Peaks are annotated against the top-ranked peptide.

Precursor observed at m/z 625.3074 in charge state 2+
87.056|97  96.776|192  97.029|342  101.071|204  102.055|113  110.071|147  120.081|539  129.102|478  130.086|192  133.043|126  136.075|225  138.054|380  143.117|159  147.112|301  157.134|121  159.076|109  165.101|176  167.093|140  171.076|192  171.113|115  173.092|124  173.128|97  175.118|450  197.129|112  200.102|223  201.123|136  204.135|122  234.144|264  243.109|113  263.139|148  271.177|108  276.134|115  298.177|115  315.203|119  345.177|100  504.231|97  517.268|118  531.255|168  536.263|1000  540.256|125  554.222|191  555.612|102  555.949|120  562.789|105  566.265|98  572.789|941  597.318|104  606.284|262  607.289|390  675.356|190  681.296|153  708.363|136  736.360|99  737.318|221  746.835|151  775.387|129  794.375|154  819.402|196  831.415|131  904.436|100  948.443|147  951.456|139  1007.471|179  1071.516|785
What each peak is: none made
Best candidate: not identified

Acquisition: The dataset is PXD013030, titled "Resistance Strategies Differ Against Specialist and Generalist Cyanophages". Conditions of this sample: organism: Synechococcus; treatment: cyanophage infection. Digestion of the proteins employed trypsin. Fragment spectra were generated by HCD and measured on Q Exactive.